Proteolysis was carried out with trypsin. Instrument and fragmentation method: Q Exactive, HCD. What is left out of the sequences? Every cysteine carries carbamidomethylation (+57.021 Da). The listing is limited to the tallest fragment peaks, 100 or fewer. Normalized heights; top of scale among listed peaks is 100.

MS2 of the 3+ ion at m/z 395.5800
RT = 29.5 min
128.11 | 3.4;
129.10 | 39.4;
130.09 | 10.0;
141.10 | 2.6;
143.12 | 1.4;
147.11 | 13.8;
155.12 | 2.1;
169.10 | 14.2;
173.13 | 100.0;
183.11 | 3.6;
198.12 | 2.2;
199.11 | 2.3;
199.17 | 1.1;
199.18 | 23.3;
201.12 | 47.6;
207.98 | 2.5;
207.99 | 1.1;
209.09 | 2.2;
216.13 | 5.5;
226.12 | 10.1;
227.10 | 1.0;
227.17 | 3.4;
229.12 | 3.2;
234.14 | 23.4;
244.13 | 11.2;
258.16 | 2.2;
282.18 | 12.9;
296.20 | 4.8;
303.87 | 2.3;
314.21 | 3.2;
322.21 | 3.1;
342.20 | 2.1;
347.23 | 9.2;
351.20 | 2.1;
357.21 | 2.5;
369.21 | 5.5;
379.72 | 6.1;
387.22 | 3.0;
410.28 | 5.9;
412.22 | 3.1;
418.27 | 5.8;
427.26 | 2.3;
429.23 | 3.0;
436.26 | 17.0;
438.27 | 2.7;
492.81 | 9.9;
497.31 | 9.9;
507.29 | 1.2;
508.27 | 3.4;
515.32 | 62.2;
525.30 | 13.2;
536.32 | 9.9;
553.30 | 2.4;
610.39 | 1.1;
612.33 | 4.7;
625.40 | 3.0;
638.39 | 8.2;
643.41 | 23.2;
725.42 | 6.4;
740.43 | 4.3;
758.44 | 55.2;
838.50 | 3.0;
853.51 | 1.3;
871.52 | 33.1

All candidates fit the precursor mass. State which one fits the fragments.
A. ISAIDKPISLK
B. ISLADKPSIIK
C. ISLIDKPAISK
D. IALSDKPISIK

Select C (ISLIDKPAISK). Matching the b and y ions to the spectrum gives 7 for A, 8 for B, 17 for C and 5 for D.

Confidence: 0.99
Peak annotations: 173.13 a2 | 515.32 y5 | 758.44 y7 | 201.12 b2 | 129.10 y1-H2O | 871.52 y8 | 234.14 y2 | 199.18 int. LI-CO | 643.41 y6 | 436.26 y8^2 | 169.10 int. PA | 147.11 y1 | 282.18 int. PAI | 244.13 int. DK | 130.09 y1-NH3 | 497.31 y5-H2O | 492.81 y9^2 | 536.32 y10^2 | 347.23 y3 | 379.72 y7^2 | 410.28 int. KPAI | 418.27 y4 | 216.13 y2-H2O | 369.21 int. PAIS | 296.20 b3-H2O | 740.43 y7-H2O | 183.11 b2-H2O | 227.17 int. LI | 229.12 int. ID | 314.21 b3 | 412.22 int. DKPA | 322.21 y6^2 | 838.50 b8 | 625.40 y6-H2O | 429.23 int. SLID | 141.10 int. PA-CO | 357.21 int. IDK | 427.26 y8-H2O^2 | 258.16 y5^2 | 342.20 int. LID | 853.51 y8-H2O